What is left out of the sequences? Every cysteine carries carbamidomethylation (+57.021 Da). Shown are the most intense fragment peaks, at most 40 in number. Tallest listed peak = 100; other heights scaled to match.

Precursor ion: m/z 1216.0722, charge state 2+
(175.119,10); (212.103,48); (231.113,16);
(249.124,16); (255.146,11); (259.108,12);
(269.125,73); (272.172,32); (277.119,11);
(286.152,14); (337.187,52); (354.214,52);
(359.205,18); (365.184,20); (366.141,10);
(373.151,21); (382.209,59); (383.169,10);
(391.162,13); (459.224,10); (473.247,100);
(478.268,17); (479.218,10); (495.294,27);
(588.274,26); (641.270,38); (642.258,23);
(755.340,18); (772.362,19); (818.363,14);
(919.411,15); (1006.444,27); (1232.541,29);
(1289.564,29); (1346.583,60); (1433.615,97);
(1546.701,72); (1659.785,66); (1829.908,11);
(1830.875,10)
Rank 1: EFNPNGIILSGGPESTTEDNSPR, 99%
Modified residues: none
Molecular formula: C102H159N29O40
Error: -0.0 ppm
Bond coverage: 16 of 22
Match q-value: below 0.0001
Protein: GMP synthase [glutamine-hydrolyzing] (guaA, B4EY59)
Organism: Proteus mirabilis
Labelled peaks: y4 (473.25) | y14 (1433.62) | PNG internal (269.13) | y15 (1546.70) | y16 (1659.79) | y13 (1346.58) | PNGI internal (382.21) | NP internal (212.10) | b6-H2O (641.27) | y2 (272.17) | y12 (1289.56) | y11 (1232.54) | PNGII internal (495.29) | y9 (1006.44) | y5 (588.27) | b6-NH3 (642.26) | b3-H2O (373.15) | b7 (772.36) | b7-NH3 (755.34) | y3 (359.21) | a2 (249.12) | y8 (919.41) | y7 (818.36) | b3 (391.16) | b2-H2O (259.11) | b2 (277.12) | y2-NH3 (255.15) | y1 (175.12) | NPNG internal (383.17)

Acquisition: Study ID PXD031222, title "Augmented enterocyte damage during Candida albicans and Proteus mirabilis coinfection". Species in the dataset: Candida albicans and Proteus mirabilis HI4320. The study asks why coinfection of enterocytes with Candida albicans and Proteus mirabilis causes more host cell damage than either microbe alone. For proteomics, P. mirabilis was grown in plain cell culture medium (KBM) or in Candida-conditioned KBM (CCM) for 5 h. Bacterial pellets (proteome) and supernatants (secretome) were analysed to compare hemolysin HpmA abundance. Sample details: strain: HI4320; medium: KBM cell culture medium; treatment: none (unconditioned medium); time: 5 h. Digestion enzyme: trypsin. Which instrument? Q Exactive HF.